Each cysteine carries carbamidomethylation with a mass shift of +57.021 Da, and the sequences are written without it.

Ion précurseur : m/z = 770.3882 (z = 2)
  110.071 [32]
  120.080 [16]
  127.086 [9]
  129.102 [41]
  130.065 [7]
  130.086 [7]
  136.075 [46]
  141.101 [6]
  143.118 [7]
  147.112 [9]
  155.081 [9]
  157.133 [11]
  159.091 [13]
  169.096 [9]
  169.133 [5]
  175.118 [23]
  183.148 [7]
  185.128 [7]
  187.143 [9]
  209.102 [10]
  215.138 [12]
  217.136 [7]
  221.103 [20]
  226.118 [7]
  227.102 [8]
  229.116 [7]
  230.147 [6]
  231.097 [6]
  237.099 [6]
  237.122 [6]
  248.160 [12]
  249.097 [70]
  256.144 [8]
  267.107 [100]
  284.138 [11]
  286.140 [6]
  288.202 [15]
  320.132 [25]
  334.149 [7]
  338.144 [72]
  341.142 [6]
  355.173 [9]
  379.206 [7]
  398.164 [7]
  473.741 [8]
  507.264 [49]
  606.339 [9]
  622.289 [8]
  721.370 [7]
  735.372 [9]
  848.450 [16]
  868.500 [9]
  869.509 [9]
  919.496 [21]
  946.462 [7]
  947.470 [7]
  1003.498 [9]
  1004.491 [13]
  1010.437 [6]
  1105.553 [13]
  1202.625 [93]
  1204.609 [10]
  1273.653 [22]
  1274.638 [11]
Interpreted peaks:
175.118 → y1
379.206 → y3
507.264 → y4
622.289 → y5
735.372 → y6
848.450 → y7
919.496 → y8
1202.625 → y10
1273.653 → y11
267.107 → b2
338.144 → b3
249.097 → b2-H2O
320.132 → b3-H2O
141.101 → int. AP-CO
157.133 → int. AL-CO
169.096 → int. AP
185.128 → int. AL
209.102 → int. HA
229.116 → int. LD
256.144 → int. PW-CO
284.138 → int. PW
355.173 → int. APW
110.071 → imm(H)
120.080 → imm(F)
159.091 → imm(W)
Suggested sequence: EHAPWALLDQGFR (confidence 0.99)
Formula: C71H102N20O19; Monoisotopic mass: 1538.7630 Da; Bond coverage: 9 of 12; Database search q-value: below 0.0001; Measured neutral mass: 1538.762 Da; Order taken from the database: E1-H2, P4-W5, G11-F12

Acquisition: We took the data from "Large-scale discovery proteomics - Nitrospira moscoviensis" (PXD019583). The analysed material came from Nitrospira moscoviensis. Sample conditions: run type: fraction series; strain: M-1; genome: NZ_CP011801.1; material: cells; medium: NOB mineral salts medium with nitrite; setting: membrane bioreactor, steady state; extract: soluble protein fraction, high pH reversed-phase fractionated; fraction: high pH fraction 6. The proteins underwent trypsin digestion. Acquisition instrument: Q Exactive.